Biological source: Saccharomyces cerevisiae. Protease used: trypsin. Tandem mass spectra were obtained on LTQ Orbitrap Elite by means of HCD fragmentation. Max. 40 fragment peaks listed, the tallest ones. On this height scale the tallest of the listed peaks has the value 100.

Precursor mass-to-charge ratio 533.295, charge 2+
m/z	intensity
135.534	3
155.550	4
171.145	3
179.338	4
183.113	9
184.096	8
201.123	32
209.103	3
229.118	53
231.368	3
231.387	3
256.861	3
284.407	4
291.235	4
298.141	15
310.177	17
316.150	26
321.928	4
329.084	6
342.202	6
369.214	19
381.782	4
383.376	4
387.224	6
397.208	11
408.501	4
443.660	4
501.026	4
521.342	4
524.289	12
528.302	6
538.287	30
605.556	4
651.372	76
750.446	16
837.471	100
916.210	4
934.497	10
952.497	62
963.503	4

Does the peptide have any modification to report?
Yes, modified as follows: succinylation on K6.

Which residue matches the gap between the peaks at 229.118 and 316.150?
The gap amounts to 87.032; the matching residue is serine (S) at residue mass 87.032.

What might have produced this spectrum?
  LDSVLK[Succinyl]YK (confidence 0.95)

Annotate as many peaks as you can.
201.123: a2
229.118: b2
298.141: b3-18
310.177: y2
316.150: b3
342.202: int LK[Succinyl]
397.208: b4-18
524.289: parent-18^2+
528.302: b5
538.287: y3
651.372: y4
750.446: y5
837.471: y6
952.497: y7

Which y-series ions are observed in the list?
y2, y3, y4, y5, y6 and y7.

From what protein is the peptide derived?
Putative redox protein FMP46, mitochondrial (FMP46, P36141), residues 77 to 84.

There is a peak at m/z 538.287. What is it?
The annotation at m/z 538.287 is y3, which stands for the last 3 residues (KYK), charge 1+.

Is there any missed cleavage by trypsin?
The peptide contains none.